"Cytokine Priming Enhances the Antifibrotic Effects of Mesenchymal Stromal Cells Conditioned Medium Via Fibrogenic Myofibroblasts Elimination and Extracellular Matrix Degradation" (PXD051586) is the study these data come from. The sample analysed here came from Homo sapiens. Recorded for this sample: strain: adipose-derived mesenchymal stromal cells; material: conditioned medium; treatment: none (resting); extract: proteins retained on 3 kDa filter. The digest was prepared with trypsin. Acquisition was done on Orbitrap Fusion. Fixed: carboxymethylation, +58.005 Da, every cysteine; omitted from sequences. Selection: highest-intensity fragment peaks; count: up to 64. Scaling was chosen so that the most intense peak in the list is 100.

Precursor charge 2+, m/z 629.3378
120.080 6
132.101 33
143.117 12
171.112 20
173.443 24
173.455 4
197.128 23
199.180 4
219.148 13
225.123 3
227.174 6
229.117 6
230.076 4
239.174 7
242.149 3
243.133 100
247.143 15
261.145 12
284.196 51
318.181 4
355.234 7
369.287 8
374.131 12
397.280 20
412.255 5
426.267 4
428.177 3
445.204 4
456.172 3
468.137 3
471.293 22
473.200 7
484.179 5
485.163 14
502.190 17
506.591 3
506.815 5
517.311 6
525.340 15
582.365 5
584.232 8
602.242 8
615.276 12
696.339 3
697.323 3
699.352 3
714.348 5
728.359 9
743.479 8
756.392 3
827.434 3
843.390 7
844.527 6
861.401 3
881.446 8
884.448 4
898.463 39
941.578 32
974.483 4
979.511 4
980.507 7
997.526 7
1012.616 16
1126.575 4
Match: AVILQGSNDVEL
Chance of being right: 0.99
Modifications: none
Molecular formula: C54H92N14O20
Calculated mass: 1256.6612 Da
Precursor error: -0.1 ppm
Intensity explained: 56%
Bond coverage: 8 of 11
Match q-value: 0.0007
Taxon: Homo sapiens
Precursor neutral mass: 1256.661 Da
Residues whose order the peaks leave open: A1-V2, S7-D9
Peak identities: y1 (132.101) | a2 (143.117) | b2 (171.112) | IL-CO internal (199.180) | IL internal (227.174) | VE internal (229.117) | ND internal (230.076) | LQ internal (242.149) | y2-H2O (243.133) | y2 (261.145) | b3 (284.196) | ILQ internal (355.234) | a4 (369.287) | GSND internal (374.131) | b4 (397.280) | ILQG internal (412.255) | b5 (525.340) | b6 (582.365) | y8-H2O (843.390) | y8 (861.401) | b9-NH3 (881.446) | b9 (898.463) | y9 (974.483) | b10-H2O (979.511) | b10-NH3 (980.507) | b10 (997.526) | b11 (1126.575)